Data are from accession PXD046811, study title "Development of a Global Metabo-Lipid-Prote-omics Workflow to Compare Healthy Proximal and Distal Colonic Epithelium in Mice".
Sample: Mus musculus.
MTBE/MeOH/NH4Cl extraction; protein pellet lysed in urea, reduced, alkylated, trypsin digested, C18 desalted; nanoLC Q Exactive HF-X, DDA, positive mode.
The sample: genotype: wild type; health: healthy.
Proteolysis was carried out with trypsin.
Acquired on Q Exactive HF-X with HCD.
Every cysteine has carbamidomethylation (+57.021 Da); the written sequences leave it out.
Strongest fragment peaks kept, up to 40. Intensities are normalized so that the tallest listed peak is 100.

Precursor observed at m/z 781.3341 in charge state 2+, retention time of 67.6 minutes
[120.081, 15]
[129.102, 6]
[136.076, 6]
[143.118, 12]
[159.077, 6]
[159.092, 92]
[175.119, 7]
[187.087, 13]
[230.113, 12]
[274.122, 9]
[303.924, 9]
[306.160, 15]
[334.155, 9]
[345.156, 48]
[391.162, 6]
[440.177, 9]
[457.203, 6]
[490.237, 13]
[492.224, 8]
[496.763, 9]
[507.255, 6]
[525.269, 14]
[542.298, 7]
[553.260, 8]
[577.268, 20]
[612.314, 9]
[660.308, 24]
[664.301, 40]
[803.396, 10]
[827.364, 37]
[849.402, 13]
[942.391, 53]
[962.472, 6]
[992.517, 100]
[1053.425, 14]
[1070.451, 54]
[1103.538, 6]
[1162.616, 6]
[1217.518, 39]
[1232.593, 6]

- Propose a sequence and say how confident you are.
  SAWFQDYSSGGGGSR
Match confidence: 99%

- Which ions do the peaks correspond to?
  120.081 immonium F, 136.076 immonium Y, 159.077 b2, 159.092 immonium W, 175.119 y1, 306.160 internal WF-CO, 334.155 internal WF, 345.156 b3, 391.162 internal FQD, 490.237 y6, 492.224 b4, 577.268 y7, 664.301 y8, 827.364 y9, 942.391 y10, 1053.425 y11-NH3, 1070.451 y11, 1217.518 y12

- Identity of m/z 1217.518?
  Peak at m/z 1217.518, assigned y12: the last 12 residues (FQDYSSGGGGSR), charge 1+.